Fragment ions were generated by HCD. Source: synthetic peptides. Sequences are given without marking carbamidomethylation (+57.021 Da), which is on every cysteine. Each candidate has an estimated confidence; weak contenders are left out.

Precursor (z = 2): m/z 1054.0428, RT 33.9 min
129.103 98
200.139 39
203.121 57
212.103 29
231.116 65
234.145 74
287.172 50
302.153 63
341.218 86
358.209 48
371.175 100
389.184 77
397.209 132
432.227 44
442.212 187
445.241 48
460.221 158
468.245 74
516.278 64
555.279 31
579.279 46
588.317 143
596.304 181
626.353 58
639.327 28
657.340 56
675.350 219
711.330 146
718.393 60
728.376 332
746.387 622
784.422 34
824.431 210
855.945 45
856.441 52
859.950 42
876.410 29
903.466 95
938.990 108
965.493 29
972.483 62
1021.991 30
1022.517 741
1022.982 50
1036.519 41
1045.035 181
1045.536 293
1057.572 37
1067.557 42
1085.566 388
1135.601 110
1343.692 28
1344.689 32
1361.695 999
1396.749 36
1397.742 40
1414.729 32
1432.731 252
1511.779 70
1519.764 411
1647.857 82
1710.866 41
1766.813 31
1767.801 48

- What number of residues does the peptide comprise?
  Peptide length = 20 residues.

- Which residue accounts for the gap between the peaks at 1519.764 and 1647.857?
  The difference is 128.093, which corresponds to lysine (K), residue mass 128.095.

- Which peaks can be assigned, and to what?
  y2 at 234.145, y3 at 397.209, y4 at 468.245, y5 at 596.304, y6 at 711.330, y9 at 1022.517, y10 at 1135.601, y12 at 1361.695, y13 at 1432.731, y14 at 1519.764, y15 at 1647.857, y16(2+) at 859.950, y17(2+) at 903.466, y18(2+) at 938.990, b2 at 231.116, b3 at 302.153, b4 at 389.184, b5 at 460.221, b6 at 588.317, b7 at 675.350, b8 at 746.387, b10 at 972.483, b11 at 1085.566, b14 at 1396.749, b15 at 1511.779, b17 at 1710.866, b17(2+) at 855.945, y1-H2O at 129.103, y5-NH3 at 579.279, y12-H2O at 1343.692, y13-H2O at 1414.729, b4-H2O at 371.175, b5-H2O at 442.212, b7-H2O at 657.340, b8-H2O at 728.376, b11-H2O at 1067.557, a2 at 203.121, a5 at 432.227, a8 at 718.393, a11 at 1057.572, precursor-H2O(2+) at 1045.035, precursor-NH3(2+) at 1045.536, int. AK at 200.139, int. SAK at 287.172, int. ASAK at 358.209, int. PTIDQ at 555.279, b17(2+) M+1 at 856.441, y12-H2O M+1 at 1344.689, b14 M+1 at 1397.742

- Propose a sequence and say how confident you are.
  MVASAKSAPEIPTIDQAYSK
ID confidence: firm

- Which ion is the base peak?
  The identity of the m/z 1361.695 peak is y12: the last 12 residues (PEIPTIDQAYSK), charge 1+.